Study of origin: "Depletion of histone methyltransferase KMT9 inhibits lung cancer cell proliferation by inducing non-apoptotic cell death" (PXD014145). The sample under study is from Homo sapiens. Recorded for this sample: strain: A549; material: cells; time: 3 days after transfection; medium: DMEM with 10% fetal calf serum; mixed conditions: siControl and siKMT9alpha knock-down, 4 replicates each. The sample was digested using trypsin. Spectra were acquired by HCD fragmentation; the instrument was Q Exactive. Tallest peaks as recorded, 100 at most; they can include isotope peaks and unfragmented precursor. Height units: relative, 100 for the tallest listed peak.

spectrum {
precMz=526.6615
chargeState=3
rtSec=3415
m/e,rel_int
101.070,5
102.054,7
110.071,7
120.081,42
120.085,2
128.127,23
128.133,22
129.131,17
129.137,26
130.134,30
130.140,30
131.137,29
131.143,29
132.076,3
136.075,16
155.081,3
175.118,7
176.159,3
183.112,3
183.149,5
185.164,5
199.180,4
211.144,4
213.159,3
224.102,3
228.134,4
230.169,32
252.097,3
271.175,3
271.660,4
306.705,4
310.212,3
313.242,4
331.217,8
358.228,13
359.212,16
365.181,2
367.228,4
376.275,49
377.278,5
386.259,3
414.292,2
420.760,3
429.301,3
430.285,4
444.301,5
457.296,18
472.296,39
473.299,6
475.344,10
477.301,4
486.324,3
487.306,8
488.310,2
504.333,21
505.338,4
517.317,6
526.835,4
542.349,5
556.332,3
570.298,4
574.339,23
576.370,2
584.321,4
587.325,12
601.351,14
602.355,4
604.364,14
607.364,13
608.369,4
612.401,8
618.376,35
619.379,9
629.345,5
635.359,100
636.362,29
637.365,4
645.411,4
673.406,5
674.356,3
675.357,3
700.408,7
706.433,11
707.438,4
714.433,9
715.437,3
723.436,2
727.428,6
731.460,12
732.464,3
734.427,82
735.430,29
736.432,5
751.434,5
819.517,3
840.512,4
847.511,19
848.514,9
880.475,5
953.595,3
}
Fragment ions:
376.275 y1
504.333 y2
618.376 y3
731.460 y4
359.212 b1
472.296 b2
635.359 b3
734.427 b4
847.511 b5
486.324 y2-H2O
487.306 y2-NH3
601.351 y3-NH3
714.433 y4-NH3
331.217 a1
444.301 a2
607.364 a3
706.433 a4
819.517 a5
185.164 VI-CO internal
213.159 VI internal
228.134 LN internal
101.070 imm. Q
102.054 imm. E
136.075 imm. Y
230.169 intact tag
128.127 reporter
128.133 reporter
129.131 reporter
129.137 reporter
130.134 reporter
130.140 reporter
131.137 reporter
131.143 reporter
377.278 y1+i
473.299 b2+i
488.310 y2-NH3+i
505.338 y2+i
602.355 y3-NH3+i
608.369 a3+i
619.379 y3+i
636.362 b3+i
637.365 b3+2i
707.438 a4+i
715.437 y4-NH3+i
732.464 y4+i
735.430 b4+i
736.432 b4+2i
848.514 b5+i
Leading candidate: [TMT6plex]-ELYVILNQK[TMT6plex] - 99%
PTMs: a TMT 6/10/11-plex tag on the N-terminus and a TMT 6/10/11-plex tag on K9
Theoretical neutral mass: 1576.9594 Da
Mass error: +2.1 ppm
Share of listed intensity explained: 73%
Bonds covered: 8 of 8
Protein: Vacuolar fusion protein CCZ1 homolog (CCZ1, P86791)
Protein positions: 448-456
Organism: Homo sapiens
Apparently also in the isolation window: [TMT6plex]-QVFFELNGQLR [z=3] - y1 175.118, b2 457.296, y5 587.325, b3 604.364, y6 700.408, b4 751.434, b5 880.475